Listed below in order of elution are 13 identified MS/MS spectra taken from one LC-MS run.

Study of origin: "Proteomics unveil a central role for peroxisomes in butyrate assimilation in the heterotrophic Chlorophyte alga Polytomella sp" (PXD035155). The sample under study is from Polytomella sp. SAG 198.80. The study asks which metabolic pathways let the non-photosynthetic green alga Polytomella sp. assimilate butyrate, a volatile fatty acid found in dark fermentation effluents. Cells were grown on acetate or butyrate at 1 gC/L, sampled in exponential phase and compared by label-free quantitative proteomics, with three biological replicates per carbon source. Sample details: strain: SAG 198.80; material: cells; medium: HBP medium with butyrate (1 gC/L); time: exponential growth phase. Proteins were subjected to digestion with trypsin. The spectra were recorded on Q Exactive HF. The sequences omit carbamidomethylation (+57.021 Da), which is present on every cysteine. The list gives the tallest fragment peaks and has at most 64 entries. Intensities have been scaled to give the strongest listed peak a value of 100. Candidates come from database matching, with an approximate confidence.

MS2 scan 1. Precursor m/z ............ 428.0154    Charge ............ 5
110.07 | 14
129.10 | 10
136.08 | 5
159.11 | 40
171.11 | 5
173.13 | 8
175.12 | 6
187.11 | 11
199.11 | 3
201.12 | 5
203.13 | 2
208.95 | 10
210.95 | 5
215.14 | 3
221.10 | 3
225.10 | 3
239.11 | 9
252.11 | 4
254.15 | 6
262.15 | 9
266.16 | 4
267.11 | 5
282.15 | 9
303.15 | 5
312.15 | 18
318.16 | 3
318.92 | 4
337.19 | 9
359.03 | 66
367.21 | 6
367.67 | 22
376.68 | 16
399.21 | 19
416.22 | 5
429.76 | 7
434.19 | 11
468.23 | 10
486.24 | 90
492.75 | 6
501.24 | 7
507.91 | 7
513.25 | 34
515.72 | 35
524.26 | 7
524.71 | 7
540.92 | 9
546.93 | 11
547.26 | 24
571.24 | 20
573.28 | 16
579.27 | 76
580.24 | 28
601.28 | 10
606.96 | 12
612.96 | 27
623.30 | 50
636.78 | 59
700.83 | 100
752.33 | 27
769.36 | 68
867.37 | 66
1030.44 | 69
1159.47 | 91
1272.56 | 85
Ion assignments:
* 110.07 = imm H
* 136.08 = imm Y
* 159.11 = internal SV-28
* 171.11 = internal TP-28
* 173.13 = a(2)
* 175.12 = y(1)
* 187.11 = internal SV
* 199.11 = internal TP
* 201.12 = b(2)
* 221.10 = internal TH-18
* 225.10 = internal HS
* 239.11 = internal TH
* 262.15 = y(2)
* 266.16 = internal HK
* 267.11 = internal EH
* 303.15 = y(5)-18(2+)
* 312.15 = y(5)(2+)
* 367.21 = internal THK
* 367.67 = y(6)-18(2+)
* 376.68 = y(6)(2+)
* 399.21 = y(3)
* 434.19 = y(7)(2+)
* 468.23 = y(4)-18
* 486.24 = y(4)
* 513.25 = y(12)(3+)
* 515.72 = y(8)(2+)
* 546.93 = y(13)(3+)
* 571.24 = y(9)-18(2+)
* 579.27 = y(14)(3+)
* 580.24 = y(9)(2+)
* 612.96 = y(15)(3+)
* 623.30 = y(5)
* 636.78 = y(10)(2+)
* 700.83 = y(11)(2+)
* 752.33 = y(6)
* 769.36 = y(12)(2+)
* 867.37 = y(7)
* 1030.44 = y(8)
* 1159.47 = y(9)
* 1272.56 = y(10)
Leading candidate: LSVTPTHKIEYDEHSHSR
P(correct): 99%
Close rivals: none found

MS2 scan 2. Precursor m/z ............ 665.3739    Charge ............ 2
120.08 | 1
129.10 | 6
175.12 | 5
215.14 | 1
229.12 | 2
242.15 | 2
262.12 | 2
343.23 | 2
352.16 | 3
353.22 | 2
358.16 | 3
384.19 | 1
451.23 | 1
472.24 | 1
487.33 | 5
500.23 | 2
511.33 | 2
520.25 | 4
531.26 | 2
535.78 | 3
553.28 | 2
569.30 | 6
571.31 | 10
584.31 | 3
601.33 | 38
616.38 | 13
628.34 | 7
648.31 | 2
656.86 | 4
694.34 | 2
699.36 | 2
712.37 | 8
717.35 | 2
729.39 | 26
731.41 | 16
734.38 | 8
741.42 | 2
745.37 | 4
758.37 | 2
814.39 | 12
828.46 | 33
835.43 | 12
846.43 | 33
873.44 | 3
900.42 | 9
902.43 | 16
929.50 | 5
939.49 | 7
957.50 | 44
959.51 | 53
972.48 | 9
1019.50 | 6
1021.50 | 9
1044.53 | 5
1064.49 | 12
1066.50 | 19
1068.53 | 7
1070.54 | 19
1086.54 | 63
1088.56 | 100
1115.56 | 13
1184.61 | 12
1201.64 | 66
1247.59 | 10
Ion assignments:
* 175.12 = y(1)
* 229.12 = internal ID
* 343.23 = a(3)
* 353.22 = b(3)-18
* 358.16 = internal EID
* 487.33 = y(4)
* 535.78 = y(9)-18(2+)
* 601.33 = y(10)(2+)
* 616.38 = y(5)
* 656.86 = precursor-17(2+)
* 731.41 = y(6)
* 846.43 = y(7)
* 959.51 = y(8)
* 1070.54 = y(9)-18
* 1088.56 = y(9)
* 1184.61 = y(10)-17
* 1201.64 = y(10)
Leading candidate: KLEIDDEAKLR
P(correct): 99%
Close rivals: none found
Likely interfering peptide: AAVEEVQPETVR (2+, m/z 664.35): b(3) 242.15, b(5) 500.23, y(6) 729.39, y(7) 828.46, y(8) 957.50, y(9) 1086.54

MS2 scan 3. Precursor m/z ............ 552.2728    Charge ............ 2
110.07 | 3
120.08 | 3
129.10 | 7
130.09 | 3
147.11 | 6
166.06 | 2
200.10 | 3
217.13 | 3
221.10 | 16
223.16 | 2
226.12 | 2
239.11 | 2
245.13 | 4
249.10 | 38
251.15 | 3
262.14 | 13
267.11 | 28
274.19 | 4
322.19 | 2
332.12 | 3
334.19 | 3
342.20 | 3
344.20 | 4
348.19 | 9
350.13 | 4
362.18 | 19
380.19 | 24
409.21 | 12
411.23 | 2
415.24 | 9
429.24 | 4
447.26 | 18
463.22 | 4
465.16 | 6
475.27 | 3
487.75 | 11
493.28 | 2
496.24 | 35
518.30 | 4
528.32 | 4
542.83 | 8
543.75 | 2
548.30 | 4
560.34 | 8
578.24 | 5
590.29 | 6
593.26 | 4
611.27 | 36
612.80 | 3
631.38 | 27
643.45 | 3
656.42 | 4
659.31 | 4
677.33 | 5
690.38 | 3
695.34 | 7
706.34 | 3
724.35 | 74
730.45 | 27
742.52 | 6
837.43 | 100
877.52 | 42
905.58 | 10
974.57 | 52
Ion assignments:
* 110.07 = imm H
* 120.08 = imm F
* 129.10 = y(1)-18
* 130.09 = y(1)-17
* 147.11 = y(1)
* 223.16 = internal HL-28
* 239.11 = a(2)
* 249.10 = b(2)-18
* 251.15 = internal HL
* 262.14 = y(2)
* 267.11 = b(2)
* 332.12 = internal DSF-18
* 342.20 = internal LID
* 350.13 = internal DSF
* 362.18 = b(3)-18
* 380.19 = b(3)
* 409.21 = y(3)
* 429.24 = internal LIDS
* 463.22 = internal IDSF
* 465.16 = internal DSFD
* 475.27 = b(4)-18
* 487.75 = y(8)(2+)
* 493.28 = b(4)
* 496.24 = y(4)
* 590.29 = b(5)-18
* 611.27 = y(5)
* 677.33 = b(6)-18
* 695.34 = b(6)
* 706.34 = y(6)-18
* 724.35 = y(6)
* 837.43 = y(7)
Leading candidate: EHLIDSFDK
P(correct): 99%
Close rivals: none found
Likely interfering peptide: KPFVAIVGGSK (2+, m/z 551.84): y(4) 348.19, y(5) 447.26, y(6) 560.34, y(7) 631.38, b(6) 656.42, y(8) 730.45, y(9) 877.52, y(10) 974.57

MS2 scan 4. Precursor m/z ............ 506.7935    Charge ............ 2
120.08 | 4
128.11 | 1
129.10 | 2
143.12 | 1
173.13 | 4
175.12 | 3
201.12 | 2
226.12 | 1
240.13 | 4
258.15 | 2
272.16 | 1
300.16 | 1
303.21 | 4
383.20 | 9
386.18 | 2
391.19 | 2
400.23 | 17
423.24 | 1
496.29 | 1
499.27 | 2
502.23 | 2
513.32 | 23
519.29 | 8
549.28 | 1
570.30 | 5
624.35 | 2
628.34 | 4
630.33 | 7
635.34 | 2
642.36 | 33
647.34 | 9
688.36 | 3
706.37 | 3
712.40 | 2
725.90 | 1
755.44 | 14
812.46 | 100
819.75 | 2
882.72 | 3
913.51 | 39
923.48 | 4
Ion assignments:
* 173.13 = a(2)
* 175.12 = y(1)
* 201.12 = b(2)
* 226.12 = internal PQ
* 240.13 = b(3)-18
* 258.15 = b(3)
* 272.16 = internal TGL
* 300.16 = internal GLE
* 383.20 = y(3)-17
* 400.23 = y(3)
* 496.29 = y(4)-17
* 513.32 = y(4)
* 624.35 = y(5)-18
* 642.36 = y(5)
* 755.44 = y(6)
* 812.46 = y(7)
* 913.51 = y(8)
Leading candidate: VTGLELPQR
P(correct): 99%
Close rivals: none found
Likely interfering peptide: FTHLAWIQTDRK (3+, m/z 505.94): b(3) 386.18, b(4) 499.27, y(4) 519.29, b(5) 570.30, y(5) 647.34

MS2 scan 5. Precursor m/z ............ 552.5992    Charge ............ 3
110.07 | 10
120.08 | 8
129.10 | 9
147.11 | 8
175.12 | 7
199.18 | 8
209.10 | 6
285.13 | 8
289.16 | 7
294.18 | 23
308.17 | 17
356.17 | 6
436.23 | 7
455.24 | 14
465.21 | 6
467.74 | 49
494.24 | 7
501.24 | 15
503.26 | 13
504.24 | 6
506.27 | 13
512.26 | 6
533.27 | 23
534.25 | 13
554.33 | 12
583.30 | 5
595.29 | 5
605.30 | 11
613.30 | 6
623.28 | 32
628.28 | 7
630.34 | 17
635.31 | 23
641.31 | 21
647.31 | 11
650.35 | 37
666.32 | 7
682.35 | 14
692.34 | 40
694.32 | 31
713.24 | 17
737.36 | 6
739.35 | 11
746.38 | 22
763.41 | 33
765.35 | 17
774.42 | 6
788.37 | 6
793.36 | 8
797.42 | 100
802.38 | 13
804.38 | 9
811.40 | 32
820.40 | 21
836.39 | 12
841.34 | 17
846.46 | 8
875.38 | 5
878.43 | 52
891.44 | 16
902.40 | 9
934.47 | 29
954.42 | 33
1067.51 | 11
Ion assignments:
* 110.07 = imm H
* 175.12 = y(1)
* 209.10 = b(2)
* 494.24 = b(5)
* 605.30 = y(5)
* 623.28 = b(6)
* 666.32 = a(7)
* 692.34 = y(6)
* 694.32 = b(7)
* 737.36 = a(8)
* 765.35 = b(8)
* 802.38 = y(7)-18
* 820.40 = y(7)
* 836.39 = b(9)
* 891.44 = y(8)
Leading candidate: HAGDLEAAAQSVEMAR
P(correct): 99%
Close rivals: none found

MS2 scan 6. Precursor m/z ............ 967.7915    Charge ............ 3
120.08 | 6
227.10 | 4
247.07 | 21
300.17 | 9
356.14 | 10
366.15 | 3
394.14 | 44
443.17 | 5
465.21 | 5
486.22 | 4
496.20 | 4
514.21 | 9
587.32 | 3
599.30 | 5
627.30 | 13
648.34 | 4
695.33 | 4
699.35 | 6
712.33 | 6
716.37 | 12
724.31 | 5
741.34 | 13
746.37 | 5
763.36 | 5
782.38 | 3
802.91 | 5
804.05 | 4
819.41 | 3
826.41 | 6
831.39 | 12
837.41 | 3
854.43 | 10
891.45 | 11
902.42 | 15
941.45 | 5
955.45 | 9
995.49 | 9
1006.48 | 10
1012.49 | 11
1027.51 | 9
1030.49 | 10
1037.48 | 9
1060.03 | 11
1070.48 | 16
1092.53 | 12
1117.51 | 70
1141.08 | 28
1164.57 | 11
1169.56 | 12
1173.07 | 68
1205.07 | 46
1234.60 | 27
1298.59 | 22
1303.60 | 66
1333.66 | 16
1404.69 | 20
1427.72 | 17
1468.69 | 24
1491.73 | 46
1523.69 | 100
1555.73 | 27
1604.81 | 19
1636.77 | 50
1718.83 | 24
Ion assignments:
* 120.08 = imm F
* 247.07 = b(2)
* 356.14 = internal PEE
* 366.15 = a(3)
* 394.14 = b(3)
* 443.17 = internal PEES
* 514.21 = internal PEESA
* 627.30 = internal PEESAL
* 648.34 = y(6)-64
* 712.33 = y(6)
* 763.36 = y(7)-64
* 955.45 = y(8)
* 1006.48 = y(9)-64
* 1027.51 = y(19)(2+)
* 1070.48 = y(9)
* 1169.56 = y(10)
* 1173.07 = y(22)-64(2+)
* 1205.07 = y(22)(2+)
* 1234.60 = y(11)-64
* 1298.59 = y(11)
* 1333.66 = y(12)-64
* 1404.69 = y(13)-64
* 1468.69 = y(13)
* 1491.73 = y(14)-64
* 1555.73 = y(14)
* 1604.81 = y(15)-64
Leading candidate: MDFVPEESALNLSAVEVDKDTM[Oxidation]AM[Oxidation]VK
P(correct): 90%
Close rivals: none found

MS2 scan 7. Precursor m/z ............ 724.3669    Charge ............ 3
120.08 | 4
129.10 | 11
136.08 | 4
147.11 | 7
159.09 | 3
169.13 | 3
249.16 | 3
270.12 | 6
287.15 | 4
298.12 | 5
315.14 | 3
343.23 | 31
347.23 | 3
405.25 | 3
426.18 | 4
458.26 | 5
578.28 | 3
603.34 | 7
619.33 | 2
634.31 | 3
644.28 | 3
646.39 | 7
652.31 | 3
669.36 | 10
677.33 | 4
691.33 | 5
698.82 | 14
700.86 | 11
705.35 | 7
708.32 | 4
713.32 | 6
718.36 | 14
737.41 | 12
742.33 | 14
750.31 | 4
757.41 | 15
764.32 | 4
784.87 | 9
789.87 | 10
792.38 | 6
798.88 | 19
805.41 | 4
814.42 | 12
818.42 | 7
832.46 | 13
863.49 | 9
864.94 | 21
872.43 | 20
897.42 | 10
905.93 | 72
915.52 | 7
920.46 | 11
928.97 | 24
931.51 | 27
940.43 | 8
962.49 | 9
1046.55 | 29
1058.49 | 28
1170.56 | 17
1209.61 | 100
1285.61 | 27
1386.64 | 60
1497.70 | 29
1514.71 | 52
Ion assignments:
* 129.10 = y(1)-18
* 147.11 = y(1)
* 159.09 = imm W
* 287.15 = a(2)
* 298.12 = b(2)-17
* 315.14 = b(2)
* 343.23 = y(3)
* 426.18 = b(3)-17
* 458.26 = y(4)
* 698.82 = b(11)-18(2+)
* 700.86 = y(12)(2+)
* 718.36 = precursor-18(3+)
* 742.33 = b(12)-18(2+)
* 757.41 = y(13)(2+)
* 798.88 = b(13)-18(2+)
* 805.41 = y(14)-18(2+)
* 814.42 = y(14)(2+)
* 864.94 = y(15)(2+)
* 905.93 = b(15)-18(2+)
* 920.46 = y(16)-17(2+)
* 928.97 = y(16)(2+)
Leading candidate: QWQTNLADRWDSLVDPVK
P(correct): 90%
Close rivals: none found

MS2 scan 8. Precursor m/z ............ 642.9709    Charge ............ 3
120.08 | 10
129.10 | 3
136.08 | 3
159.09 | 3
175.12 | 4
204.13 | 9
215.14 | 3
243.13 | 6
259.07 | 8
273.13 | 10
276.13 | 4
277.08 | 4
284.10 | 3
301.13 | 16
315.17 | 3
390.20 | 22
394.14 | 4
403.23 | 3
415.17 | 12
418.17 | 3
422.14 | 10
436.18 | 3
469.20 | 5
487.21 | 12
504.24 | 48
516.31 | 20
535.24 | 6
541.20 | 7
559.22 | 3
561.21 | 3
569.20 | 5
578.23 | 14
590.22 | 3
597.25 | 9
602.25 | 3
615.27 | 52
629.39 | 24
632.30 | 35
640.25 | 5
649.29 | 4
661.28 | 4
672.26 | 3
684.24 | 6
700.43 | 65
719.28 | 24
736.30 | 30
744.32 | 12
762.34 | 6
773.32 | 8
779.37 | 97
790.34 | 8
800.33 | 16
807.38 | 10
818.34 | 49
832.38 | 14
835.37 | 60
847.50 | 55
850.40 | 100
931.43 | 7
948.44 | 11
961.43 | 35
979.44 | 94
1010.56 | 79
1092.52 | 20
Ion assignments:
* 120.08 = imm F
* 129.10 = y(1)-18
* 136.08 = imm Y
* 159.09 = imm W
* 204.13 = y(2)
* 215.14 = internal IE-28
* 243.13 = internal IE
* 273.13 = a(2)
* 276.13 = internal FQ
* 284.10 = b(2)-17
* 301.13 = b(2)
* 315.17 = y(3)-18
* 390.20 = y(4)
* 415.17 = b(3)
* 436.18 = internal NYTG
* 487.21 = y(5)-17
* 504.24 = y(5)
* 561.21 = b(4)-17
* 578.23 = b(4)
* 615.27 = y(6)-17
* 632.30 = y(6)
* 661.28 = b(5)-18
* 719.28 = b(6)-17
* 736.30 = b(6)
* 762.34 = y(7)-17
* 779.37 = y(7)
* 807.38 = a(7)
* 818.34 = b(7)-17
* 835.37 = b(7)
* 850.40 = y(8)
* 931.43 = b(8)-17
* 948.44 = b(8)
* 961.43 = y(9)-18
* 979.44 = y(9)
* 1092.52 = y(10)
Leading candidate: NWNYTGVIEAFQNGEGK
P(correct): 99%
Close rivals: none found

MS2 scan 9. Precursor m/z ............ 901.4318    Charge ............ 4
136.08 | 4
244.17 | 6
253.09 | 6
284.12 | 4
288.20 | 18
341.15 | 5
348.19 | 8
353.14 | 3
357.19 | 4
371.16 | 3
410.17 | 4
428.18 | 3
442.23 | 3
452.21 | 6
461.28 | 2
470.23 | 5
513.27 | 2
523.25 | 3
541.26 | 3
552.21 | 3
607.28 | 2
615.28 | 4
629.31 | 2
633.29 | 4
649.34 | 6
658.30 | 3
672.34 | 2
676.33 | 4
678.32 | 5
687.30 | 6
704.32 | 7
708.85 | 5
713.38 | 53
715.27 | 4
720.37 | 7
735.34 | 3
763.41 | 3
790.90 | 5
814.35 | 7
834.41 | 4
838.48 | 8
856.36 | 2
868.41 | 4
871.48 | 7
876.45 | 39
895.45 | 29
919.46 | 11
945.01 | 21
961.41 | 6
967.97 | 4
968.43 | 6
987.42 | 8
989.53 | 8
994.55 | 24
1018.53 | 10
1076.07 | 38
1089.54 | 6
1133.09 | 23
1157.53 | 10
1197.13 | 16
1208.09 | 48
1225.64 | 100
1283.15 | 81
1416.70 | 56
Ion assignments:
* 136.08 = imm Y
* 244.17 = y(2)
* 284.12 = internal PAD
* 341.15 = internal PDQ
* 348.19 = b(3)
* 357.19 = y(7)(2+)
* 371.16 = internal PADS
* 428.18 = internal PDQS
* 461.28 = b(4)
* 470.23 = internal PADSV
* 541.26 = internal PDQSL
* 704.32 = internal PDQSLY
* 708.85 = y(13)(2+)
* 713.38 = y(7)
* 876.45 = y(8)
* 919.46 = b(8)
* 989.53 = y(9)
* 1018.53 = b(9)
* 1416.70 = y(13)
Leading candidate: AIYLSGWQVAGDNNSAFQTYPDQSLYPADSVPK
P(correct): 90%
Close rivals: none found

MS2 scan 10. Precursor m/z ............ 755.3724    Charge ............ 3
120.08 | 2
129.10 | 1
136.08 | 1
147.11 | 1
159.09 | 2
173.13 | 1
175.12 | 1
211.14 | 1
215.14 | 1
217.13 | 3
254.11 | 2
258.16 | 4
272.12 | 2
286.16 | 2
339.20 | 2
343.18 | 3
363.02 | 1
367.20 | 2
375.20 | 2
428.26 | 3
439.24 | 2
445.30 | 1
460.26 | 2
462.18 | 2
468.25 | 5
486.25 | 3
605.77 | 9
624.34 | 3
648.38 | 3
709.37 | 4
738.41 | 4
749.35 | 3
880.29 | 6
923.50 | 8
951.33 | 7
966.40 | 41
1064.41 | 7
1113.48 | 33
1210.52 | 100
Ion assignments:
* 120.08 = imm F
* 129.10 = y(1)-18
* 147.11 = y(1)
* 159.09 = imm W
* 211.14 = internal LP
* 215.14 = internal IT
* 254.11 = internal PSS-18
* 258.16 = a(2)
* 272.12 = internal PSS
* 286.16 = b(2)
* 343.18 = b(3)
* 462.18 = internal PFGC
* 605.77 = y(10)(2+)
* 709.37 = b(7)-18
* 749.35 = y(6)
* 923.50 = b(9)-18
* 966.40 = y(8)
* 1113.48 = y(9)
* 1210.52 = y(10)
Leading candidate: WVGLPSSITLPFGCCEEALK
P(correct): 90%
Close rivals: none found

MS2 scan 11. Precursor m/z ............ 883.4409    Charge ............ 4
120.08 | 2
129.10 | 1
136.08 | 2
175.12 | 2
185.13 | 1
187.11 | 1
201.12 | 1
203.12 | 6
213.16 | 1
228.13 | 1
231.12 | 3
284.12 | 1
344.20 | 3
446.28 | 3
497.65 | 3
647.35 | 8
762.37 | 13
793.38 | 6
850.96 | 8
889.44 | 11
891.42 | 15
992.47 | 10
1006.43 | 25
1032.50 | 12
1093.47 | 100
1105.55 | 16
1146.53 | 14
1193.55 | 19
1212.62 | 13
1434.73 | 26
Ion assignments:
* 120.08 = imm F
* 175.12 = y(1)
* 185.13 = internal LA
* 187.11 = internal VS
* 201.12 = internal TV
* 203.12 = a(2)
* 213.16 = internal VL
* 228.13 = internal GAV
* 231.12 = b(2)
* 344.20 = b(3)
* 446.28 = y(4)
* 647.35 = y(6)
* 762.37 = y(7)
* 891.42 = y(8)
* 1006.43 = y(9)
* 1093.47 = y(10)
* 1434.73 = b(15)
Leading candidate: MVLAAAGAVDHDALVKLAESAFGTVSDEDNSTAVR
P(correct): 90%
Close rivals: none found

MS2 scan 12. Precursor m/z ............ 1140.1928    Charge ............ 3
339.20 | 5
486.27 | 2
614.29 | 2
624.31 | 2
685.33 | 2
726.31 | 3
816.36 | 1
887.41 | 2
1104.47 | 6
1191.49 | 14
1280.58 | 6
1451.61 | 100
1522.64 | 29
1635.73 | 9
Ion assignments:
* 339.20 = internal PLQ
* 486.27 = internal PLQF
* 614.29 = y(4)
* 624.31 = b(5)
* 685.33 = y(5)
* 726.31 = y(12)(2+)
* 816.36 = y(6)
* 887.41 = y(7)
* 1104.47 = y(9)
* 1191.49 = y(10)
* 1280.58 = b(13)-18
* 1451.61 = y(12)
* 1522.64 = y(13)
* 1635.73 = y(14)
Leading candidate: YTIM[Oxidation]VSATASDAAPLQFLAPYSGCAMAEYFR
P(correct): 90%
Close rivals: none found

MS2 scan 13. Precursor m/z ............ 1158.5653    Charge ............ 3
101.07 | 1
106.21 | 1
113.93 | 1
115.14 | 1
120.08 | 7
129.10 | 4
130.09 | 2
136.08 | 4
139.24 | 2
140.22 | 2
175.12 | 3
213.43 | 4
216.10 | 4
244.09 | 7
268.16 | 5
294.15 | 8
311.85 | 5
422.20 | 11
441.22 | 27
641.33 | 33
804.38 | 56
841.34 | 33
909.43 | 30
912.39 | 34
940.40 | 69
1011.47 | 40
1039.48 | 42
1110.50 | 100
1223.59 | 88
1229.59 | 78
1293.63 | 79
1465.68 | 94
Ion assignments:
* 101.07 = imm Q
* 120.08 = imm F
* 129.10 = y(1)-18
* 130.09 = y(1)-17
* 136.08 = imm Y
* 216.10 = internal TN
* 244.09 = internal QD
* 294.15 = y(2)
* 441.22 = y(3)
* 641.33 = y(5)
* 841.34 = b(7)
* 940.40 = b(8)
* 1011.47 = a(9)
* 1039.48 = b(9)
* 1110.50 = b(10)
* 1223.59 = b(11)
* 1293.63 = y(10)
Leading candidate: YFDKDGDVVAITNTQDLLTAFQDVYSIFM[Oxidation]K
P(correct): 90%
Close rivals: none found